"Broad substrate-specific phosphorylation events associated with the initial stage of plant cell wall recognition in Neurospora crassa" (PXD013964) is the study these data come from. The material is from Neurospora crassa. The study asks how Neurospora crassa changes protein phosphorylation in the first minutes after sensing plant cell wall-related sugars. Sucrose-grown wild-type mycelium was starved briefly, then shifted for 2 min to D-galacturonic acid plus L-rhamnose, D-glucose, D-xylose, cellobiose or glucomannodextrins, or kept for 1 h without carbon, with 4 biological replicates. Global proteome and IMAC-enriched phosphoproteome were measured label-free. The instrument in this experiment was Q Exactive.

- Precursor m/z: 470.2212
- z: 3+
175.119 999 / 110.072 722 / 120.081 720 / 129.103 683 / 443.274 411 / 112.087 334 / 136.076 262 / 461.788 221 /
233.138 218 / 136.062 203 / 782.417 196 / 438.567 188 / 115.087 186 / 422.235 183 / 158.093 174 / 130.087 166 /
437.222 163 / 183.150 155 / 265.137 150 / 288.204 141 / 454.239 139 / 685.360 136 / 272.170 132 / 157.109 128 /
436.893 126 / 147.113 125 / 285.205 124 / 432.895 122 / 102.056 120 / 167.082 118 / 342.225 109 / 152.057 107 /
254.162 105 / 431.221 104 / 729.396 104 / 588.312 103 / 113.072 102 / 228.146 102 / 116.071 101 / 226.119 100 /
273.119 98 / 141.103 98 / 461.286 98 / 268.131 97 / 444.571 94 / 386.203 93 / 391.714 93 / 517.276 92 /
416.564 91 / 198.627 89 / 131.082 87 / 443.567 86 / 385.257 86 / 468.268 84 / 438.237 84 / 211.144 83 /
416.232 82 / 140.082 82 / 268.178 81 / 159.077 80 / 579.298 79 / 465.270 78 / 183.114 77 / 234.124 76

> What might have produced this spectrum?
#1 RM[Oxidation]RS[Phospho]PPANIDR	0.99

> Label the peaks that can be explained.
{"y1": 175.119, "y4": 517.276, "y5": 588.312, "y6": 685.360, "y7": 782.417, "y7++": 391.714, "y1-H2O": 157.109, "y1-NH3": 158.093, "y2-NH3": 273.119, "y3-NH3": 386.203, "b4-H3PO4++": 265.137, "imm R-NH3": 112.087}